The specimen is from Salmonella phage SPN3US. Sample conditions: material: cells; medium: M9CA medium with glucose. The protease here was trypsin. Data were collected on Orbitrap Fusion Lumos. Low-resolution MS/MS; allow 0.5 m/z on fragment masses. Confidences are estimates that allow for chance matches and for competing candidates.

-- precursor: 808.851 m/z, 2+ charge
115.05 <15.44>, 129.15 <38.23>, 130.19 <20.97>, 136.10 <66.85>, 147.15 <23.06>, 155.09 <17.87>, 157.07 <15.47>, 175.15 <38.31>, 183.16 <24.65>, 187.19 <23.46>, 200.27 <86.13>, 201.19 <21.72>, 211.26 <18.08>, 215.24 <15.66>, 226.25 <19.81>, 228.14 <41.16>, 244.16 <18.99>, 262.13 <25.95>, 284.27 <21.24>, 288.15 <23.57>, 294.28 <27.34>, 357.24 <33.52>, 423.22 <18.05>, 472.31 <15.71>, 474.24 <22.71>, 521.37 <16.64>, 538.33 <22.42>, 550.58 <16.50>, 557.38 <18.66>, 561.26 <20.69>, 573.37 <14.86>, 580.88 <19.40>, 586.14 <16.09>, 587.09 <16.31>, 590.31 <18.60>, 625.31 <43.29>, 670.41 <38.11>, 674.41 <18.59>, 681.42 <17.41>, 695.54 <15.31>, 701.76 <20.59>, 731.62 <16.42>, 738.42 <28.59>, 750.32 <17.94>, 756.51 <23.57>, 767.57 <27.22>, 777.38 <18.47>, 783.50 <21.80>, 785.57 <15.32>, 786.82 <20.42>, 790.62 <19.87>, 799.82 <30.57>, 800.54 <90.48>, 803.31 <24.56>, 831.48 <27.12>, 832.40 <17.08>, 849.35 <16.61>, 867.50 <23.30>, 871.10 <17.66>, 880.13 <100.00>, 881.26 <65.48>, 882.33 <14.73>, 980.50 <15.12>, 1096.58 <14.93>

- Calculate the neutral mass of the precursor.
  1615.687 Da, from (m/z − 1.00728) × 2.

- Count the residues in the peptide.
  It contains 13 residues.

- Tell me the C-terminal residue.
  Lysine, written K.

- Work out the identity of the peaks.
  {"200.27": "a2", "625.31": "y5", "228.14": "b2", "129.15": "y1-H2O", "799.82": "parent-H2O++", "738.42": "y6", "294.28": "y2", "867.50": "y7", "147.15": "y1", "538.33": "y4", "211.26": "b2-NH3", "423.22": "y3", "750.32": "b6", "472.31": "b4-NH3", "695.54": "y11++"}

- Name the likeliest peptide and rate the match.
  NLNM(+15.99)NFELSDEM(+15.99)K (confident, 99%)

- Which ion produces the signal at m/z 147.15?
  Ion: y1. m/z: 147.15. Corresponds to the last residue (K), charge 1+.

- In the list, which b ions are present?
  b2 and b6.

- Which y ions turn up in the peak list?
  y1, y2, y3, y4, y5, y6, y7 and y11.

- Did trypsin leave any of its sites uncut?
  It has none.